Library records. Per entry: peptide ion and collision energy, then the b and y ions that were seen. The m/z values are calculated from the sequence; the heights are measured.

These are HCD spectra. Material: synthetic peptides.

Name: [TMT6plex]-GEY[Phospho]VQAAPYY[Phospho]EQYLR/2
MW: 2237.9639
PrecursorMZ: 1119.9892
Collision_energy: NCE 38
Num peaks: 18
175.119 919 y1
287.192 490 b1
288.203 240 y2
416.234 999 b2
451.266 270 y3
579.325 599 y4
659.264 649 b3
708.367 190 y5
758.332 430 b4
886.391 839 b5
951.397 90 y6
957.428 789 b6
1028.465 919 b7
1211.513 759 y8
1282.550 270 y9
1288.581 50 b9
1353.588 280 y10
1580.714 100 y12

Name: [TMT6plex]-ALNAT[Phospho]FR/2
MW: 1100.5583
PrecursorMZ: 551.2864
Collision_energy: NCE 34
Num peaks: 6
175.119 999 y1
301.207 350 b1
322.187 889 y2
414.291 270 b2
528.334 500 b3
599.371 240 b4

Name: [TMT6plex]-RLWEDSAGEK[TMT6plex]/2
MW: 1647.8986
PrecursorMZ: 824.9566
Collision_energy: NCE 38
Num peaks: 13
376.276 999 y1
386.271 333 b1
499.355 55 b2
562.340 166 y3
633.377 55 y4
720.409 888 y5
814.477 222 b4
835.436 166 y6
929.504 888 b5
964.478 111 y7
1150.558 111 y8
1263.642 166 y9
1273.637 166 b9

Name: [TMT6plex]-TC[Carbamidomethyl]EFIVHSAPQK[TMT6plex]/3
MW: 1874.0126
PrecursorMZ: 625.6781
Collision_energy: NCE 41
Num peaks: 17
301.197 70 y3^2+
331.218 70 b1
376.276 430 y1
448.761 20 y6^2+
491.249 120 b2
504.334 190 y2
558.789 30 b7^2+
601.387 789 y3
602.305 30 b8^2+
620.291 699 b3
672.424 200 y4
759.456 190 y5
767.360 999 b4
880.444 749 b5
896.515 60 y6
979.512 390 b6
1116.571 20 b7

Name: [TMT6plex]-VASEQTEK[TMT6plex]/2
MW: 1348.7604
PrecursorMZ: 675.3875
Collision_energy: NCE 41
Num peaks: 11
329.239 899 b1
376.276 999 y1
400.276 709 b2
487.308 320 b3
505.318 270 y2
606.366 739 y3
616.350 220 b4
734.425 260 y4
744.409 549 b5
950.499 410 y6
1021.536 430 y7

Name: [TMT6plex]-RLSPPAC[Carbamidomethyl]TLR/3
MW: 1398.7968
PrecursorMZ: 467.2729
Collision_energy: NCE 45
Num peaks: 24
175.119 999 y1
193.639 639 b1^2+
250.181 90 b2^2+
275.144 10 y4^2+
288.203 130 y2
293.697 230 b3^2+
342.224 150 b4^2+
359.189 30 y6^2+
386.271 350 b1
389.251 90 y3
390.750 440 b5^2+
407.716 30 y7^2+
426.269 230 b6^2+
499.355 40 b2
506.284 70 b7^2+
549.281 200 y4
586.387 70 b3
620.318 350 y5
717.371 599 y6
780.493 10 b5
814.424 160 y7
851.530 60 b6
901.456 50 y8
1014.540 40 y9

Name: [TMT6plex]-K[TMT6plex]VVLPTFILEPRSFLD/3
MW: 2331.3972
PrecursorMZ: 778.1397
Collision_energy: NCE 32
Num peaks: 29
247.129 20 y2
294.218 40 b1^2+
343.752 140 b2^2+
393.286 669 b3^2+
449.828 999 b4^2+
498.355 70 b5^2+
548.878 270 b6^2+
587.428 20 b1
622.413 390 b7^2+
678.955 330 b8^2+
686.497 30 b2
717.885 40 y12^2+
734.383 490 y6
735.497 110 b9^2+
774.427 10 y13^2+
785.565 110 b3
800.018 180 b10^2+
863.426 110 y7
898.649 180 b4
976.510 220 y8
1043.645 20 b14^2+
1089.594 140 y9
1096.749 20 b6
1100.187 10 b15^2+
1236.662 80 y10
1243.818 20 b7
1337.710 50 y11
1434.763 180 y12
1547.847 30 y13

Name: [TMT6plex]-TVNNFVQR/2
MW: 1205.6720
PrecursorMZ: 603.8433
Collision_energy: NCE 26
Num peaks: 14
175.119 999 y1
303.178 150 y2
331.218 340 b1
402.246 80 y3
430.286 300 b2
544.329 180 b3
549.314 90 y4
658.372 609 b4
663.357 80 y5
777.400 350 y6
805.441 689 b5
876.469 440 y7
904.509 919 b6
1032.568 969 b7

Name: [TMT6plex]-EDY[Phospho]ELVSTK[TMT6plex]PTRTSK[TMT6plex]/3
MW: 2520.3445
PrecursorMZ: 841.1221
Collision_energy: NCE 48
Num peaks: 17
359.213 440 b1
376.276 180 y1
459.782 60 y6^2+
463.308 170 y2
474.240 999 b2
564.355 200 y3
638.411 50 y7^2+
717.269 140 b3
720.457 30 y4
732.451 40 y9^2+
781.985 20 y10^2+
838.527 30 y11^2+
846.312 290 b4
918.557 110 y6
959.396 140 b5
1058.464 60 b6
1562.963 20 y10

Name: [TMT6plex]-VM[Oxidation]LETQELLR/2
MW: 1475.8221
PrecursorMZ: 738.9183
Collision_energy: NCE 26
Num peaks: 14
175.119 799 y1
288.203 110 y2
329.239 999 b1
401.287 679 y3
476.274 140 b2
718.401 769 b4
759.436 769 y6
888.479 140 y7
947.507 100 b6
1001.563 330 y8
1076.550 729 b7
1148.598 649 y9
1189.634 410 b8
1302.718 480 b9

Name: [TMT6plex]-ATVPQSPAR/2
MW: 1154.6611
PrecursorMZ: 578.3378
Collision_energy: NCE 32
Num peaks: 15
175.119 390 y1
301.207 330 b1
328.180 10 y6^2+
343.209 100 y3
402.255 360 b2
430.241 80 y4
501.323 999 b3
558.299 30 y5
598.376 20 b4
655.352 829 y6
726.435 300 b5
754.421 190 y7
813.467 420 b6
855.468 470 y8
981.557 190 b8

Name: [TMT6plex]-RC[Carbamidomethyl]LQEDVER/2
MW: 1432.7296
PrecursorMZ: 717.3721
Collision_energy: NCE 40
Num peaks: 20
175.119 999 y1
304.162 100 y2
386.271 120 b1
394.226 40 b4^2+
403.230 739 y3
458.747 60 b5^2+
516.261 629 b6^2+
518.257 110 y4
546.302 20 b2
565.795 20 b7^2+
630.316 140 b8^2+
647.299 40 y5
659.386 40 b3
775.358 40 y6
787.445 40 b4
916.487 90 b5
1031.514 420 b6
1048.473 130 y8
1130.583 40 b7
1259.625 160 b8

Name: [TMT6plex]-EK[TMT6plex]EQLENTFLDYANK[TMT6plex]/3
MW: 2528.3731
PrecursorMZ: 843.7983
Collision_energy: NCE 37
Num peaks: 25
359.213 133 b1
376.276 666 y1
423.260 266 b3^2+
487.290 666 b4^2+
490.319 599 y2
543.832 466 b5^2+
561.356 599 y3
608.353 799 b6^2+
665.374 999 b7^2+
715.898 866 b8^2+
724.419 733 y4
789.432 400 b9^2+
839.446 733 y5
845.513 133 b3
845.974 133 b10^2+
903.488 599 b11^2+
952.530 466 y6
973.572 133 b4
1086.656 133 b5
1099.599 200 y7
1200.646 67 y8
1215.698 133 b6
1314.689 67 y9
1329.741 133 b7
1443.732 67 y10